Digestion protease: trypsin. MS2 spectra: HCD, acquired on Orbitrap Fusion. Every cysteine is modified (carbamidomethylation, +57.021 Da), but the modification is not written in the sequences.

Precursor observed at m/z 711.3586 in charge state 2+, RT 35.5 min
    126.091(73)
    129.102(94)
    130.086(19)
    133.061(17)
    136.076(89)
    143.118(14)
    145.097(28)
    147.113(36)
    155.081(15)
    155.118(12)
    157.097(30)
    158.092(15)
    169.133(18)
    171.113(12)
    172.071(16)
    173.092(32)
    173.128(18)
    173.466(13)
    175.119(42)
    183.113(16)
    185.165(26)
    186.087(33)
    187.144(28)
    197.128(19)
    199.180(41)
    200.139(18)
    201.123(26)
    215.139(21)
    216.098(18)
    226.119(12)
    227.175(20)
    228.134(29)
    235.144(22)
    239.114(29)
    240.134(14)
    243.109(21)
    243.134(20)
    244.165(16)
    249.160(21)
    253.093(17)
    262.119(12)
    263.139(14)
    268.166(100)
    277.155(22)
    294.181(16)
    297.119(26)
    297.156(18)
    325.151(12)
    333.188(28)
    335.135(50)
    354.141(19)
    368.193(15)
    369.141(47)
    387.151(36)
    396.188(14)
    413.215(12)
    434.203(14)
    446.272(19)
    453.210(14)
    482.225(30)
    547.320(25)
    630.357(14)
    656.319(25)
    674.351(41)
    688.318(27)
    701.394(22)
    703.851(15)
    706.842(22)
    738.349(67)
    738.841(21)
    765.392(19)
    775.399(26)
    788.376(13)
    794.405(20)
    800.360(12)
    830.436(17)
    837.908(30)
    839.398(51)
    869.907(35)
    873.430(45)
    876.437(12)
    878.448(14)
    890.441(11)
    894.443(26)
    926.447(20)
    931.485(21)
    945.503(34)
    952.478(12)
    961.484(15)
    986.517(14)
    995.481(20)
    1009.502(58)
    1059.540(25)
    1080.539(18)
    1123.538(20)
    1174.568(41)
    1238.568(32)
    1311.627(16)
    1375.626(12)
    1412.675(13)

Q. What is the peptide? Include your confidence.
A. GVANAGLTPEM(ox)AFK (confidence 99%)

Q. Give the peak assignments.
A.
147.113: y1
294.181: y2
738.349: y6
839.398: y7
952.478: y8
1009.502: y9
1080.539: y10
157.097: b2
228.134: b3
413.215: b5
130.086: y1-NH3
277.155: y2-NH3
674.351: y6-CH4SO
775.399: y7-CH4SO
945.503: y9-CH4SO
325.151: b4-NH3
396.188: b5-NH3
453.210: b6-NH3
129.102: a2
200.139: a3
243.109: internal NAG

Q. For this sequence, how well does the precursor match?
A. The error is +0.4 ppm, given a calculated m/z of 711.3583.

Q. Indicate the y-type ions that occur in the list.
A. y1, y2, y6, y7, y8, y9 and y10.

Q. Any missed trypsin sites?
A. Count: 0.